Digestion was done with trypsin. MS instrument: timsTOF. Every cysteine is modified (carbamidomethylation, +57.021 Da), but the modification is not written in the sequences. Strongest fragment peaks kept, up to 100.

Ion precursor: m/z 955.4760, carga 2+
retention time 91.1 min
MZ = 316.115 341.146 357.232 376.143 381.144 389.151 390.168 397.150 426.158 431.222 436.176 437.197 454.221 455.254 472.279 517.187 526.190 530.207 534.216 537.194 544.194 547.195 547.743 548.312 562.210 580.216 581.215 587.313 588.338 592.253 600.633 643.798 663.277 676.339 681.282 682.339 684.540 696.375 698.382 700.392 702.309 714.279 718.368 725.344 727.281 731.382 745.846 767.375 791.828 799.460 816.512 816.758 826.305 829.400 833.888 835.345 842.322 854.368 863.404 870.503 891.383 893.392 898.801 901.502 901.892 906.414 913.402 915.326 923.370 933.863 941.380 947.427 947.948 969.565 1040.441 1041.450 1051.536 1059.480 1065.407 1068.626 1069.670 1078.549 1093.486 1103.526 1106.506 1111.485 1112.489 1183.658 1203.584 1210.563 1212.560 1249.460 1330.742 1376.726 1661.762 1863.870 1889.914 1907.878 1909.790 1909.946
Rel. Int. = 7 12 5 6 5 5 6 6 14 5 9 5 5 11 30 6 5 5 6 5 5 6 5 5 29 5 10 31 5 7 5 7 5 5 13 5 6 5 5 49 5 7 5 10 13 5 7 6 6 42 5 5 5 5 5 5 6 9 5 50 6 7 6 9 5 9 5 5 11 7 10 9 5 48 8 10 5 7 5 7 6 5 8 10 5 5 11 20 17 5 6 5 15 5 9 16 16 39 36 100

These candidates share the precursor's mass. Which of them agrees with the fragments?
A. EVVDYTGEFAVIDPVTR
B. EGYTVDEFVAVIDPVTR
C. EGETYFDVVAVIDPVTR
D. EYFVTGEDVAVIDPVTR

C

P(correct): 99%
Peak annotations: p 1909.95, y8 870.50, y6 700.39, y9 969.57, y7 799.46, y5 587.31, y4 472.28, b5-H2O 562.21, y11 1183.66, y12 1330.74, b6 727.28, b8-H2O 923.37, y4-NH3 455.25, b9 isotope 1041.45, b8 941.38, b9 1040.44, b10-H2O 1093.49, y10 1068.63, b3 316.12, b7 842.32, b10 1111.49, b5 580.22, b11 1210.56